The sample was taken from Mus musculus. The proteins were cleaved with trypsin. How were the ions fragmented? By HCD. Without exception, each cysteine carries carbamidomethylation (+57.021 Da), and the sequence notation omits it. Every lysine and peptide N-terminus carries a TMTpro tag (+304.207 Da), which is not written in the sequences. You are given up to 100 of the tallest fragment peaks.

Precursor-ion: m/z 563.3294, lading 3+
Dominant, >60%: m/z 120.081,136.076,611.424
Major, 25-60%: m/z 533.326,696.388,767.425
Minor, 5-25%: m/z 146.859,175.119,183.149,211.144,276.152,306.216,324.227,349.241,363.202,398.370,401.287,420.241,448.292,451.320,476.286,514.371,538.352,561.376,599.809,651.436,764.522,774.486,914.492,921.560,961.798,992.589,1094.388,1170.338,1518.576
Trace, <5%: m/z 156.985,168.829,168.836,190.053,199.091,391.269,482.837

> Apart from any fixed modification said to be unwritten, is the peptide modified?
No.

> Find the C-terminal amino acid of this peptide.
Arginine, symbol R.

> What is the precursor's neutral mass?
1686.966 Da, which is the difference m/z − 1.00728 multiplied by 3.

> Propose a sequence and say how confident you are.
DLYAFYPLLIR
How sure: near certain, 99%

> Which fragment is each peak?
F immonium 120.081
Y immonium 136.076
y1 175.119
int. PL-CO 183.149
int. PL 211.144
y5(2+) 306.216
int. PLL 324.227
y3 401.287
b1 420.241
y4 514.371
b2 533.326
y5 611.424
b3 696.388
b4 767.425
y6 774.486
b5 914.492
y7 921.560
y8 992.589

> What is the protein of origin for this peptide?
Ryanodine receptor 2 (Ryr2, E9Q401), residues 3364 to 3374.

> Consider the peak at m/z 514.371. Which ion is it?
Peak m/z 514.371 -> y4: the last 4 residues (LLIR), charge 1+.

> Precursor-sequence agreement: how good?
The mass error is -0.4 ppm, as the calculated m/z is 563.3296.